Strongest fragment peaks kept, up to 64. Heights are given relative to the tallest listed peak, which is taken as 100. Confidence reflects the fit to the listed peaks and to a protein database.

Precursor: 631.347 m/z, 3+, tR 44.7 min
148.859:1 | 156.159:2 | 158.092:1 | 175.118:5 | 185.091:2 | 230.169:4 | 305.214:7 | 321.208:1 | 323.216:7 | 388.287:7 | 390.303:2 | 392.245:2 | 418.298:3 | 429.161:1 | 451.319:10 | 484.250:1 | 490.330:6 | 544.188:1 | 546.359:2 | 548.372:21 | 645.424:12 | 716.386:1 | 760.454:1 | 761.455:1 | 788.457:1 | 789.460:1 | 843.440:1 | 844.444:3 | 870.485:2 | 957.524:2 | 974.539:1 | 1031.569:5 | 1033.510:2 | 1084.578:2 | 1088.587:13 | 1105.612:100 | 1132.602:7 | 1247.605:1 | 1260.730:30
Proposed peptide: K[TMTpro]GPSEDDVDPPK[TMTpro] [90%] or [TMTpro]-KGPSEDDVDPPK[TMTpro] [5%]
Positional isomers that this scan does not fully resolve.
Modified residues: a TMTpro tag on K1 and a TMTpro tag on K12 | Elemental formula: C70[13C]14H136N16[15N]4O28 | Backbone bonds with an ion: 7 of 11 | Protein match: Nucleolar RNA helicase 2 (Ddx21, Q9JIK5) | Position in protein: 61-72 | Precursor neutral mass: 1891.019 Da | Order not fixed by the main ion series: K1-G2, P3-D6
Peak labels (first sequence): 305.21 is tag ion, 323.22 is y3(2+), 429.16 is PSED internal, 451.32 is y1, 490.33 is b2, 544.19 is PSEDD internal, 548.37 is y2, 645.42 is y3, 760.45 is y4, 957.52 is y6-17, 974.54 is y6, 1033.51 is b7, 1247.61 is b9

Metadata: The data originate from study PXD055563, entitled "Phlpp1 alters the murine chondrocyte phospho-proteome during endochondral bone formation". Species sampled: Mus musculus. Recorded for this sample: material: chondrocytes; extract: total protein (unenriched); fraction: 02. The digestion used trypsin. Spectra from Orbitrap Fusion Lumos.